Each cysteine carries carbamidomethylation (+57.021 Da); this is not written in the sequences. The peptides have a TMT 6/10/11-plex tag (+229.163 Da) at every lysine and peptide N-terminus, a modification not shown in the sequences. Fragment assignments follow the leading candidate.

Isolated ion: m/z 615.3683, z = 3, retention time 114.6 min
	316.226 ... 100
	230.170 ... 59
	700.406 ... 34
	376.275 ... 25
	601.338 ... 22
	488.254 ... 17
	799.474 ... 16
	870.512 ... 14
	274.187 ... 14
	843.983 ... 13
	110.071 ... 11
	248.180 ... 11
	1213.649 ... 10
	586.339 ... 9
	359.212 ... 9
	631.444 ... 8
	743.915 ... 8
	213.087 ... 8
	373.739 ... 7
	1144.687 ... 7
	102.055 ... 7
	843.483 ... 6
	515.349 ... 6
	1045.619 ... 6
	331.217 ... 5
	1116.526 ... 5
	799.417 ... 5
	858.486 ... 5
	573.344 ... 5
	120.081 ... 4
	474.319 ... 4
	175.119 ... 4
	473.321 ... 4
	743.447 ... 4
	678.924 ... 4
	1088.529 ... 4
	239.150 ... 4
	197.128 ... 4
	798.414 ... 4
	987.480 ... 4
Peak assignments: 376.275 y1; 631.444 y3; 316.226 y3²⁺; 373.739 y4²⁺; 1045.619 y7; 1144.687 y8; 678.924 y10²⁺; 743.447 y11²⁺; 359.212 b1; 488.254 b2; 601.338 b3; 700.406 b4; 799.474 b5; 870.512 b6; 1213.649 b9; 515.349 y2-NH3; 858.486 y5-NH3; 331.217 a1; 573.344 a3; 102.055 immonium E; 230.170 cleaved tag
Proposed sequence: EELVVAVEDVRK - 0.99
Chemical formula: C76[13C]8H144N18[15N]2O25; Monoisotopic mass: 1843.0821 Da; Mass error: +0.5 ppm; Matched intensity: 74%; Bonds covered: 9 of 11; Organism: Mus musculus; Precursor neutral mass: 1843.083 Da; Order not shown by the fragments: V7-E8, V10-R11

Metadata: The biological material was derived from Mus musculus. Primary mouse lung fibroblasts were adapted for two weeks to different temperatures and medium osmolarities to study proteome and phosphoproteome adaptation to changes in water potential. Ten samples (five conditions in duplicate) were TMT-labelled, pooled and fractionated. The sample: material: primary lung fibroblasts; tmt channels: control, hypoosmotic, hyperosmotic, low temperature, high temperature (duplicates) mixed in one run. Proteolysis: trypsin. MS2 spectra: HCD, acquired on Q Exactive.